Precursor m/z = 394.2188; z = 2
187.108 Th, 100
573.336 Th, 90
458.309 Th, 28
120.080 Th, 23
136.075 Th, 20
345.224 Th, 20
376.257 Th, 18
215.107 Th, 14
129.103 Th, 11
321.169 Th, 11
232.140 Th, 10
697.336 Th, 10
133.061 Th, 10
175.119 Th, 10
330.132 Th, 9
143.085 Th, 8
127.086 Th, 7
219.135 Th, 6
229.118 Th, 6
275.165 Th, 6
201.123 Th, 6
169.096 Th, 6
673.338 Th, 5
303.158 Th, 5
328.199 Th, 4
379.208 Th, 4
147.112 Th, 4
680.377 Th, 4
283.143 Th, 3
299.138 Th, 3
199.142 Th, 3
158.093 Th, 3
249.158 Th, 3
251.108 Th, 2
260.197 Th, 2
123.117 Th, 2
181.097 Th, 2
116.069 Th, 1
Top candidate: DVDLLGR - very high, 99%
Modifications: none | Elemental formula: C33H58N10O12 | Calculated monoisotopic mass: 786.4236 Da | Precursor error: -0.7 ppm | Intensity explained: 59%
Matched peaks: 187.108 a2; 573.336 y5; 458.309 y4; 345.224 y3; 232.140 y2; 175.119 y1; 330.132 b3; 229.118 int DL; 201.123 int DL-CO; 328.199 y3-NH3; 158.093 y1-NH3

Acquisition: Proteins were cut into peptides with trypsin.